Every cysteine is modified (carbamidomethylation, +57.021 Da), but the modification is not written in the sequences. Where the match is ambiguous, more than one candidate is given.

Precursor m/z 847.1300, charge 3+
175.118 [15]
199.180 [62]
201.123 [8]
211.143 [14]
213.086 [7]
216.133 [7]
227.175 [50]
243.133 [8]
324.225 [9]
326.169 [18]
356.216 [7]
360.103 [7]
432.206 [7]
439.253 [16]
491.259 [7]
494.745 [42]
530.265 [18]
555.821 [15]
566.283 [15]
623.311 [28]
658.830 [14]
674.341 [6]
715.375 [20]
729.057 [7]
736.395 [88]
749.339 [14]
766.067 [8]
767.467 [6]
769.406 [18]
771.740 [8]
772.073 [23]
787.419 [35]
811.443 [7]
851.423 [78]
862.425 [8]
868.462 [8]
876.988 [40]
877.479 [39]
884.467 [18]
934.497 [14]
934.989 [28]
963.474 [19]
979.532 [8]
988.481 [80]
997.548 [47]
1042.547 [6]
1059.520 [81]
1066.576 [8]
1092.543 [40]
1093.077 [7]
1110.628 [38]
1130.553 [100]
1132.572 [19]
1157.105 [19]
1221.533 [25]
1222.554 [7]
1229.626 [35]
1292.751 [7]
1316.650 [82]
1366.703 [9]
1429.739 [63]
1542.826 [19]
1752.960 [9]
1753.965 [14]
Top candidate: LLETSKDPLILSVAAHDLGEYVR
Probability: 0.99
Alternatives: nothing close
Modified residues: none
Chemical formula: C114H187N29O36
Theoretical neutral mass: 2538.3694 Da
Error: -0.5 ppm
Share of listed intensity explained: 80%
Protein match: V-type proton ATPase subunit H (MEDL_20398, A0A8S3RBV9)
Location: 373-395
Protein's organism: Mytilus edulis
Measured neutral mass: 2538.368 Da
What each peak is: 175.118 is y1 | 199.180 is a2 | 201.123 is int(LS) | 211.143 is int(PL) | 213.086 is int(DP) | 216.133 is int(SK) | 227.175 is b2 | 243.133 is int(LE) | 324.225 is int(PLI) | 326.169 is int(DPL) | 356.216 is b3 | 432.206 is int(TSKD) | 439.253 is b4-H2O | 494.745 is y8 2+ | 530.265 is y9 2+ | 555.821 is b10 2+ | 623.311 is y5 | 658.830 is y12 2+ | 715.375 is y13 2+ | 736.395 is y6 | 769.406 is b7-H2O | 771.740 is y21 3+ | 787.419 is b7 | 851.423 is y7 | 868.462 is y16-NH3 2+ | 876.988 is y16 2+ | 884.467 is b8 | 934.497 is y17 2+ | 979.532 is b9-H2O | 988.481 is y8 | 997.548 is b9 | 1059.520 is y9 | 1110.628 is b10 | 1130.553 is y10 | 1157.105 is y21 2+ | 1229.626 is y11 | 1292.751 is b12-H2O | 1316.650 is y12 | 1429.739 is y13 | 1542.826 is y14 | 1752.960 is y16 | 1753.965 is y16 iso1
Probable co-eluting peptide: EDDLEETLEETGWK (2+), giving 360.103 is b3 | 491.259 is y4 | 749.339 is y6 | 862.425 is y7 | 963.474 is y8

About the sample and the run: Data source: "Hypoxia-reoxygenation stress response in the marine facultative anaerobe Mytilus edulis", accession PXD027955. The sample analysed here came from Mytilus edulis. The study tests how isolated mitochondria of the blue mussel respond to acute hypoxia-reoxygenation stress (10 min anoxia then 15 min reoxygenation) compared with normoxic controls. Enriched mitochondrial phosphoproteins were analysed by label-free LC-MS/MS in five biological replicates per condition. Digestive gland mitochondria; Pro-Q Diamond phosphoprotein enrichment; short SDS-PAGE, in-gel reduction, alkylation, trypsin digestion, StageTip cleanup; nano-LC reversed phase ESI-MS/MS on Q Exactive Plus, label-free. Sample details: material: digestive gland mitochondria; extract: phosphoprotein enrichment; treatment: hypoxia-reoxygenation (10 min anoxia, 15 min reoxygenation). The peptides result from digestion with trypsin.